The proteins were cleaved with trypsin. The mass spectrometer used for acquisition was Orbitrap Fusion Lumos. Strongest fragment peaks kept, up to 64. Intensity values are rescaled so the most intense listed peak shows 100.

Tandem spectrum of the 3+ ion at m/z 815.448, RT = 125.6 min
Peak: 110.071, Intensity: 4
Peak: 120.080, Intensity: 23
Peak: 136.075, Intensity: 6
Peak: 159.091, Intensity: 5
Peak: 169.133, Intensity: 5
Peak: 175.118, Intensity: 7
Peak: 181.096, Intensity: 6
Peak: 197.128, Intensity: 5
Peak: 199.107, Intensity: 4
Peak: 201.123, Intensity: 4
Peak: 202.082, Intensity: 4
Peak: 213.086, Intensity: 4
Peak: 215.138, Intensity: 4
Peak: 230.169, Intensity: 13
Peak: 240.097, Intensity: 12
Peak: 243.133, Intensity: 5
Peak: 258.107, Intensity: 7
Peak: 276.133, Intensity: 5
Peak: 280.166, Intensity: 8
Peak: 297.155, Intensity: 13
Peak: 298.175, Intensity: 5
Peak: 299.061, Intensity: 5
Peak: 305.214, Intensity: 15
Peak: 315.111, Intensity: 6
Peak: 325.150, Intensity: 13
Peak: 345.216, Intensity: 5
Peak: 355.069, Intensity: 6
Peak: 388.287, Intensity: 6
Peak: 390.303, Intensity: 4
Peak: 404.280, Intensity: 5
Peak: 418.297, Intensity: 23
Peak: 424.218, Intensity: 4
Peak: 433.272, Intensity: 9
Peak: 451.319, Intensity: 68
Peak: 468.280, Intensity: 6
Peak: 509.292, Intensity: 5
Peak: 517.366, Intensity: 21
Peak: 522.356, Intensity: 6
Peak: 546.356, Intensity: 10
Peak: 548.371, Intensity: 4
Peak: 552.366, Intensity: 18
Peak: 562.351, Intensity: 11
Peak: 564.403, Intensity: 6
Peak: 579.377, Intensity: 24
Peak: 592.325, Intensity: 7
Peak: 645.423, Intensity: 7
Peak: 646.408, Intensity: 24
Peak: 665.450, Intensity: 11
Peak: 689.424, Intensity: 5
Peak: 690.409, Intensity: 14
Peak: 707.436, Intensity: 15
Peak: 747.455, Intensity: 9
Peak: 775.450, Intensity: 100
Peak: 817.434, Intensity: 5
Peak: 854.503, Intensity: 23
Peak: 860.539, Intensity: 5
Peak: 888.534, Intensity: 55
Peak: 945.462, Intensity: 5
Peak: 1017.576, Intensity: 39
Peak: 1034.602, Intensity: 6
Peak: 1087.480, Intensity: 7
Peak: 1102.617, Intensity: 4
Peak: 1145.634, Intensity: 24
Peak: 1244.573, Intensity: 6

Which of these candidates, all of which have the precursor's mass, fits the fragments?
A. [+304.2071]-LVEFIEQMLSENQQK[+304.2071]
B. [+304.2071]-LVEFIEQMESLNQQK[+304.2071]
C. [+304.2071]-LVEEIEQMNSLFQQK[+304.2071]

Best fit: C
Totals of matched b and y ions: 6 for A, 6 for B and 11 for C.

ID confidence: 0.99
What each peak is: imm(F) (120.08); internal SL (201.12); internal NS (202.08); internal EI-CO (215.14); internal EQ-H2O (240.10); internal EI (243.13); internal EQ (258.11); internal FQ (276.13); whole tag (305.21); a1 (390.30); b1 (418.30); y1 (451.32); b2 (517.37); y2-NH3 (562.35); y2 (579.38); b3 (646.41); y3-H2O (689.42); y3-NH3 (690.41); y3 (707.44); a4 (747.46); b4 (775.45); y4 (854.50); a5 (860.54); b5 (888.53); b6 (1017.58); b7 (1145.63)